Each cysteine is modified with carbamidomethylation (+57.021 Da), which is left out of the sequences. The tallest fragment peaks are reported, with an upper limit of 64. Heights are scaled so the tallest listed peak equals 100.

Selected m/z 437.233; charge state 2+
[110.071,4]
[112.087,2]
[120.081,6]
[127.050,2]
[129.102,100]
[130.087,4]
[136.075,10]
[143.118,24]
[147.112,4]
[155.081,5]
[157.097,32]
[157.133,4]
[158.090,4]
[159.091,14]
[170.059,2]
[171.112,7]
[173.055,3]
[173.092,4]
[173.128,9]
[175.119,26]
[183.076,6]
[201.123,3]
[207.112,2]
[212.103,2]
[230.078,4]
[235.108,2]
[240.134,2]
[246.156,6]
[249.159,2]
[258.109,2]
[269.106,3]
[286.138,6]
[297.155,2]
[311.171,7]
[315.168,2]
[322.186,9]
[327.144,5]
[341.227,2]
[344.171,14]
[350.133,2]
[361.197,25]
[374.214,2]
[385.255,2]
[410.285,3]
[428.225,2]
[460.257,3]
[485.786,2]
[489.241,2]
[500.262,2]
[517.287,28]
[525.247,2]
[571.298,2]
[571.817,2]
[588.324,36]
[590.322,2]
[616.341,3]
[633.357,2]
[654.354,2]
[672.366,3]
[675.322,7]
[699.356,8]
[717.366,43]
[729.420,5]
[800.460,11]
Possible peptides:
#1 GVEAGVWR - 95%
Elemental formula: C39H60N12O11; Intensity explained: 62%; Backbone bonds with an ion: 5 of 7; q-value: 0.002; Precursor neutral mass: 872.451 Da; Residues whose order the peaks leave open: G1-V2, G5-V6
Assignments: y1 at 175.119; y2 at 361.197; y4 at 517.287; y5 at 588.324; y6 at 717.366; b2 at 157.097; b3 at 286.138; y1-NH3 at 158.090; y2-NH3 at 344.171; y4-NH3 at 500.262; y5-NH3 at 571.298; a2 at 129.102; precursor-H2O++ at 428.225; EAG internal at 258.109; Imm-R-NH3 at 112.087; Imm-W at 159.091

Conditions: Digestion of the proteins employed trypsin. MS instrument: Q Exactive | fragmentation: HCD.